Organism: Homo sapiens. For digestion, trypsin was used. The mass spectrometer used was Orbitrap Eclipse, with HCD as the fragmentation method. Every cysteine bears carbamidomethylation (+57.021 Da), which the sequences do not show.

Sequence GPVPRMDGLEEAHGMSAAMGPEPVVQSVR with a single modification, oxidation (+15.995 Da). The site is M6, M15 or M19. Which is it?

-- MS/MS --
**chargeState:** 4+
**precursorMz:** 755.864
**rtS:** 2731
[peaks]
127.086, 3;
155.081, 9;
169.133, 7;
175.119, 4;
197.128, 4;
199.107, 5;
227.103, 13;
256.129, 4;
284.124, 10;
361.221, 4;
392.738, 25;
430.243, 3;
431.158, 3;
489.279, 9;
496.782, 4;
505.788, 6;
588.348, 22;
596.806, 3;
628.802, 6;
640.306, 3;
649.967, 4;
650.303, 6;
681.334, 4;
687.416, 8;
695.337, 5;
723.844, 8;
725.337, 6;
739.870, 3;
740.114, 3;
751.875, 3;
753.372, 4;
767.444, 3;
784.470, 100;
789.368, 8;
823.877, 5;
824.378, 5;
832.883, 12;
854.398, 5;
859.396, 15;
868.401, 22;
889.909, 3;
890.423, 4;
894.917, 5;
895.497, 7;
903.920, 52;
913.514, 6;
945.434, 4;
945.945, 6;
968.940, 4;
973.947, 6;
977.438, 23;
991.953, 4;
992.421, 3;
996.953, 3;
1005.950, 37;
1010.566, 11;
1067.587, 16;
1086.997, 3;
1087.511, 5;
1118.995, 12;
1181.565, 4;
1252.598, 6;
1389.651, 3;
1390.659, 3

The observation of b16²⁺ at 832.883, b17²⁺ at 868.401 and b18²⁺ at 903.920 is consistent with M19 and inconsistent with M15. Judged by b14²⁺ at 723.844, b15²⁺ at 789.368 and b16²⁺ at 832.883, the fit is to M19 and not to M6. M19 bears the modification, and the peptide is GPVPRMDGLEEAHGMSAAM[Oxidation]GPEPVVQSVR.

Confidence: firm, 99%
Marked peaks:
127.086,a2
155.081,b2
169.133,internal-PV-CO
175.119,y1
197.128,internal-PV
199.107,internal-PE-CO
227.103,internal-PE
284.124,internal-GPE
361.221,y3
392.738,y7²⁺
431.158,internal-M[Oxidation]GPE
489.279,y4
496.782,y9-H2O²⁺
505.788,y9²⁺
588.348,y5
687.416,y6
695.337,b13²⁺
723.844,b14²⁺
739.870,p-CH4SO⁴⁺
740.114,p-CH4SO⁴⁺ 13C
753.372,b7
767.444,y7-NH3
784.470,y7
789.368,b15²⁺
823.877,b16-H2O²⁺
824.378,b16-H2O²⁺ 13C
832.883,b16²⁺
859.396,b17-H2O²⁺
868.401,b17²⁺
894.917,b18-H2O²⁺
895.497,y8-H2O
903.920,b18²⁺
913.514,y8
977.438,b19²⁺
1005.950,b20²⁺
1010.566,y9
1067.587,y10
1118.995,b22²⁺
1181.565,b11
1252.598,b12
1389.651,b13
1390.659,b13 13C